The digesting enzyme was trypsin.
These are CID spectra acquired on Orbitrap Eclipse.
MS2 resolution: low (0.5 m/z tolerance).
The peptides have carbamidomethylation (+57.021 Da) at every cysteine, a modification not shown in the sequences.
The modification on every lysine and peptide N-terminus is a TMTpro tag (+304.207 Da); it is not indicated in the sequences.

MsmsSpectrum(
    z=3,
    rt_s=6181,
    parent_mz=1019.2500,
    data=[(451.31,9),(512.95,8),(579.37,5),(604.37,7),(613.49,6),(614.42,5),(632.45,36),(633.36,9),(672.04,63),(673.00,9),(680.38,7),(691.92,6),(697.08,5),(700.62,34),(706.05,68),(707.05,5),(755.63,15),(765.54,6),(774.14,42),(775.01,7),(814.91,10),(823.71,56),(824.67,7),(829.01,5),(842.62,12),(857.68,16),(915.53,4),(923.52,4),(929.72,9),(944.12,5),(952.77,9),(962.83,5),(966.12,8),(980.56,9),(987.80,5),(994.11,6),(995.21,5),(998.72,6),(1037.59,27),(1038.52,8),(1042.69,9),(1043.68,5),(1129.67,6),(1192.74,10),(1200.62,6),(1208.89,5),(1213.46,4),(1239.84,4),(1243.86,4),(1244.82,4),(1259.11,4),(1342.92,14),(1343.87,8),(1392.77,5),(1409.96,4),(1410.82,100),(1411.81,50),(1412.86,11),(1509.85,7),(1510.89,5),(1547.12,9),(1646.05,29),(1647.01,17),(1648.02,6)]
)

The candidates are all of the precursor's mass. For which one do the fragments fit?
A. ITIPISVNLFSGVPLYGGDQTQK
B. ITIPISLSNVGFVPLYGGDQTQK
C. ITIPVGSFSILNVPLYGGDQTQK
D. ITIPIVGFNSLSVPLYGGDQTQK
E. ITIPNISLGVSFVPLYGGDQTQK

Option: B; peptide: ITIPISLSNVGFVPLYGGDQTQK. b and y ions matched: 16 for A, 22 for B, 16 for C, 16 for D and 17 for E.

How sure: near certain
Fragment matches: 451.31 (y1), 579.37 (y2), 632.45 (b3), 633.36 (b3 13C), 672.04 (b10^2), 680.38 (y3), 700.62 (b11^2), 706.05 (y10^2), 755.63 (y11^2), 774.14 (b12^2), 823.71 (b13^2), 829.01 (y12^2), 842.62 (b5), 857.68 (y13^2), 923.52 (y5), 929.72 (b6), 980.56 (y6), 998.72 (y16-H2O^2), 1037.59 (y7), 1038.52 (y7 13C), 1042.69 (b7), 1043.68 (b7 13C), 1129.67 (b8), 1200.62 (y8), 1243.86 (b9), 1342.92 (b10), 1343.87 (b10 13C), 1392.77 (y10-H2O), 1410.82 (y10), 1411.81 (y10 13C), 1509.85 (y11), 1510.89 (y11 13C), 1547.12 (b12), 1646.05 (b13), 1647.01 (b13 13C)